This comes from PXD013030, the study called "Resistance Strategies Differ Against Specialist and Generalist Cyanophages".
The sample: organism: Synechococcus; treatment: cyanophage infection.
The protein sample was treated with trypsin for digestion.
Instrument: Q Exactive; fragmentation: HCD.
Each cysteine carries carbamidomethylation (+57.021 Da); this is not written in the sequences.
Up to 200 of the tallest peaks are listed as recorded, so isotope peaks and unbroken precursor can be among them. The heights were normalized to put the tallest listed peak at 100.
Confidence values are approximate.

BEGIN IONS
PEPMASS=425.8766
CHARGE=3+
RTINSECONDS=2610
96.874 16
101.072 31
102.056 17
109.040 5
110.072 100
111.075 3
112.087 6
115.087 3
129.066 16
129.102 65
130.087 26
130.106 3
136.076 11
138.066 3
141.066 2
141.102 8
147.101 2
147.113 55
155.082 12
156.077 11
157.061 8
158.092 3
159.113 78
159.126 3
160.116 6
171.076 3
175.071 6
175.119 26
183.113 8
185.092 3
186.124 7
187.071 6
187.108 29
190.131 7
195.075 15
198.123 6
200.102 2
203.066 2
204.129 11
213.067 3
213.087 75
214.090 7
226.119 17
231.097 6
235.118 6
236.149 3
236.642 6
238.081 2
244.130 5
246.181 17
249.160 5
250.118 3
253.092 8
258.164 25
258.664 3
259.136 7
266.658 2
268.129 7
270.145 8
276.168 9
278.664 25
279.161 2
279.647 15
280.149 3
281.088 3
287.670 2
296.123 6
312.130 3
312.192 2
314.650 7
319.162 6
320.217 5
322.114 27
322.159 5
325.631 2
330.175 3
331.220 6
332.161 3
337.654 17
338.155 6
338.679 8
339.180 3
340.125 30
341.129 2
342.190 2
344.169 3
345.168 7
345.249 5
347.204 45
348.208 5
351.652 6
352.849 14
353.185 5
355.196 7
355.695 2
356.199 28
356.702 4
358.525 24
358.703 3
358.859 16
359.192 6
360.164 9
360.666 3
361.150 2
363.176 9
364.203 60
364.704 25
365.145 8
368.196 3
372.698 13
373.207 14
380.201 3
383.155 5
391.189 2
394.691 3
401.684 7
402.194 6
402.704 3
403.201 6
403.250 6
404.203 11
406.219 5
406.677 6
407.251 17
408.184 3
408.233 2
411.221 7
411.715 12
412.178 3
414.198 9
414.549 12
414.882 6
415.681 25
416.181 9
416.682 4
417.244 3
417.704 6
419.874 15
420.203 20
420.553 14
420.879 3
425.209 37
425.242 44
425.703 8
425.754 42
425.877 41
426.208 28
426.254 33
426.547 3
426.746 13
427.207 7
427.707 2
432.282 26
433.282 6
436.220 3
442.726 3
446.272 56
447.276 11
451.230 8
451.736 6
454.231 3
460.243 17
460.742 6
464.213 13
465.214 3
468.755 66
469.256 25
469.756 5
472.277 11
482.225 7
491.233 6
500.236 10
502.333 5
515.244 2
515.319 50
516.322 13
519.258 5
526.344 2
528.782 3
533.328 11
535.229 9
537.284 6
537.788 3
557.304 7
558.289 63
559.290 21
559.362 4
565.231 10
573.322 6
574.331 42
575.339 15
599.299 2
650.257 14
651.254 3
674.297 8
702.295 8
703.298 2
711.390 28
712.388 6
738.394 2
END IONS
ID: SDHPQHQVATR (confident, 99%)
Mods: none; Share of listed intensity explained: 37%; Measured neutral mass: 1274.608 Da; Order not fixed by the main ion series: S1-D2, P4-Q5
Assignments:
ion	m/z
imm(H)	110.072
y8++	468.755
y4	446.272
y3	347.204
y5	574.331
prec+++	425.877
imm(Q)	101.072
b3	340.125
y6++	356.199
prec+++ M+1	426.208
y6	711.390
b3-H2O	322.114
y1	175.119
y8++ M+1	469.256
y5-H2O++	278.664
b7++	415.681
y9+++	358.525
prec-NH3+++	420.203
y8-NH3++	460.243
y9+++ M+1	358.859
prec-H2O+++	419.874
y5 M+1	575.339
y7-NH3++	411.715
y4 M+1	447.276
int(HPQH)	500.236
b5	565.231
y2	276.168
b7++ M+1	416.181
int(HPQ)	363.176
b6	702.295
a6	674.297
y5-NH3	557.304
y7-H2O++	411.221
y6 M+1	712.388
y8-NH3++ M+1	460.742
a2	175.071
b6++	351.652
y9+++ M+2	359.192
imm(R-NH3)	112.087
b7-H2O++	406.677
int(PQHQ)	491.233
y9++	537.284
y8++ M+2	469.756
y3 M+1	348.208
b7++ M+2	416.682
y6++ M+1	356.702
y1-NH3	158.092
y3-NH3	330.175
imm(H) M+1	111.075
y9++ M+1	537.788
a3	312.130
b3 M+1	341.129
y5++	287.670
b2	203.066
b6 M+1	703.298